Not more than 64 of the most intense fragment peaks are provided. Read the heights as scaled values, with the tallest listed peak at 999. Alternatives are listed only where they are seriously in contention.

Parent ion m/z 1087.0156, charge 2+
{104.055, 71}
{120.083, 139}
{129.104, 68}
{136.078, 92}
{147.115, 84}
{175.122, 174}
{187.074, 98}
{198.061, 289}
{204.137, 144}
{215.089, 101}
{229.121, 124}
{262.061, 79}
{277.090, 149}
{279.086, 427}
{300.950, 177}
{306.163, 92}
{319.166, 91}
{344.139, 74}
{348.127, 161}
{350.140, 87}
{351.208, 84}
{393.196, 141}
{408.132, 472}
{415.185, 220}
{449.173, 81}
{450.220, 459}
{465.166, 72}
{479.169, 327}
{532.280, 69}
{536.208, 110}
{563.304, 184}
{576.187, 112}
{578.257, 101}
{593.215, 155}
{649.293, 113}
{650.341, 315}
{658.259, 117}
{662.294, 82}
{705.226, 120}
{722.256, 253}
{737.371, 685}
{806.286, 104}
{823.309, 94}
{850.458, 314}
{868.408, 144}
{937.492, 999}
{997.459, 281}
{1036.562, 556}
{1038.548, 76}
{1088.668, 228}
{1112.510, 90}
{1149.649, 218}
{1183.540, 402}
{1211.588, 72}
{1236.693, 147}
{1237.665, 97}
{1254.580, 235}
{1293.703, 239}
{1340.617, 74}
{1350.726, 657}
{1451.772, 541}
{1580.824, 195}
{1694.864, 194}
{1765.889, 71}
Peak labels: y1 = 175.12, y2 = 306.16, y3 = 393.20, y4 = 450.22, y5 = 563.30, y6 = 650.34, y7 = 737.37, y8 = 850.46, y9 = 937.49, y10 = 1036.56, y11 = 1149.65, y13 = 1293.70, y14 = 1350.73, y15 = 1451.77, y16 = 1580.82, y17 = 1694.86, y18 = 1765.89, b2 = 279.09, b3 = 408.13, b4 = 479.17, b5 = 593.22, b6 = 722.26, b7 = 823.31, b2-CH4SO = 215.09, b5-NH3 = 576.19, b6-CH4SO = 658.26, b6-NH3 = 705.23, b7-NH3 = 806.29, int M(ox)E = 277.09, int M(ox)EA = 348.13, imm M = 104.06
Proposed peptides:
1. MM(ox)EANETGGSIVSLSSLGSMR (confidence 55%)
2. M(ox)MEANETGGSIVSLSSLGSMR (confidence 45%)
The site of the modification is ambiguous.
Precursor neutral mass: 2172.017 Da

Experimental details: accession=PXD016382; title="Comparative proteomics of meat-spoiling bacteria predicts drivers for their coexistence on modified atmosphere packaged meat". Recorded for this sample: material: bacterial cells; medium: meat simulation medium; time: exponential growth phase. Digestion enzyme: trypsin. Acquired on Q Exactive HF-X with HCD.